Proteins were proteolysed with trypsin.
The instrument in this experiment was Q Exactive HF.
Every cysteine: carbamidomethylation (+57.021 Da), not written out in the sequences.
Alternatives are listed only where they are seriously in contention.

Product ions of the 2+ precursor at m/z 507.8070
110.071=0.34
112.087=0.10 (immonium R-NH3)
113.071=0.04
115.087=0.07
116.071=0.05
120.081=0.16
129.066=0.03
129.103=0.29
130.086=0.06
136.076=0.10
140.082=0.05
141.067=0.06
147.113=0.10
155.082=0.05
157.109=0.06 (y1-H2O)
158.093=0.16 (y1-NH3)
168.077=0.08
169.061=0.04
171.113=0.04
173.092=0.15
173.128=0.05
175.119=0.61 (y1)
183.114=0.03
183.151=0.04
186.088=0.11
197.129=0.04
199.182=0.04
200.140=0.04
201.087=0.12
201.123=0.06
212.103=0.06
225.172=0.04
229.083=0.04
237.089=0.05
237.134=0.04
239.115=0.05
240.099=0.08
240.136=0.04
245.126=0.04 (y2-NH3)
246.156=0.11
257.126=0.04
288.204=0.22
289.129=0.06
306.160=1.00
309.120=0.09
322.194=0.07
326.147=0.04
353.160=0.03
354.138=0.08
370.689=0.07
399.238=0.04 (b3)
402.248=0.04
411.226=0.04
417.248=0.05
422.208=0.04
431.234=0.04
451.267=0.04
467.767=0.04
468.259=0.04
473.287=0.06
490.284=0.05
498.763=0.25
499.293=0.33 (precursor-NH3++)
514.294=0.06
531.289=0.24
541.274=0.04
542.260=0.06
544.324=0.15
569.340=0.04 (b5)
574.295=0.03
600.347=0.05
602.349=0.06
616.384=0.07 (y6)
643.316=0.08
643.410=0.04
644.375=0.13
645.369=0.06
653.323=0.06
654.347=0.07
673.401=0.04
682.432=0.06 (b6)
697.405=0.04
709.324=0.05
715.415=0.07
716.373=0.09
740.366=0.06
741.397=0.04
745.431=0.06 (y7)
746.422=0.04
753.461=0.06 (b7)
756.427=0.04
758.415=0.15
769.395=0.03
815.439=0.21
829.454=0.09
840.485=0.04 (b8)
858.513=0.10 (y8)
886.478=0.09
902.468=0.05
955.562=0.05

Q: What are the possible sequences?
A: RLEAVLASR
Posterior probability: 99%
Alternatives: none